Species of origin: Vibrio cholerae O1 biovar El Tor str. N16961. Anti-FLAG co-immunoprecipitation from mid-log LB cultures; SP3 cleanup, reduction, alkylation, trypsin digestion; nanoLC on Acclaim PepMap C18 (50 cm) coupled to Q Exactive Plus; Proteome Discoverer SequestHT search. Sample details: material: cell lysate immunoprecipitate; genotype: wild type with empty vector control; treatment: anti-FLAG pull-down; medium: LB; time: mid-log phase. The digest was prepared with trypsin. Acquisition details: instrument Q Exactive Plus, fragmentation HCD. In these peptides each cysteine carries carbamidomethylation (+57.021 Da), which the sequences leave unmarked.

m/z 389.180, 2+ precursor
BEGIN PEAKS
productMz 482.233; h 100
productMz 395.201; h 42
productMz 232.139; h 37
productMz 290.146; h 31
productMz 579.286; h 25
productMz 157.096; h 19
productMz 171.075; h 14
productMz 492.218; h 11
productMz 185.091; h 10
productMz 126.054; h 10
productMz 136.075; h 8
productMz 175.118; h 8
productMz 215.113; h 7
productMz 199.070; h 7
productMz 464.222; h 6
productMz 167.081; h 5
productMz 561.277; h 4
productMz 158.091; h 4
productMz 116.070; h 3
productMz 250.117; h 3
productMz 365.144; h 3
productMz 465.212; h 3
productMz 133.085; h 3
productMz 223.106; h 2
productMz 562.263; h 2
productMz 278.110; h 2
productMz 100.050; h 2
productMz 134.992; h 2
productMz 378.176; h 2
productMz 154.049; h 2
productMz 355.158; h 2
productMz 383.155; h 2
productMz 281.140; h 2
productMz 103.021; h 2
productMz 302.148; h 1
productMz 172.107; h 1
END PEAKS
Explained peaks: 175.12 is y1+ +R, 232.14 is y2+ +G, 395.20 is y3+ +Y, 482.23 is y4+ +S, 579.29 is y5+ +P, 290.15 is y5++, 199.07 is b2+ +[Gln->pyro-Glu]-QS, 383.16 is b4+ +PS, 158.09 is y1-NH3+, 215.11 is y2-NH3+, 378.18 is y3-NH3+, 464.22 is y4-H2O+, 561.28 is y5-H2O+, 562.26 is y5-NH3+, 281.14 is y5-H2O++, 278.11 is b3-H2O+, 365.14 is b4-H2O+, 171.08 is a2+, 355.16 is a4+, 157.10 is int. SP-CO, 167.08 is int. SP-H2O, 185.09 is int. SP, 136.08 is immonium Y
Shortlist: {"[Gln->pyro-Glu]-QSPSYGR": "confident"}
Calculated mass: 776.3453 Da; Explained intensity: 89%; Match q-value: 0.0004; Species: Homo sapiens; Neutral mass: 776.345 Da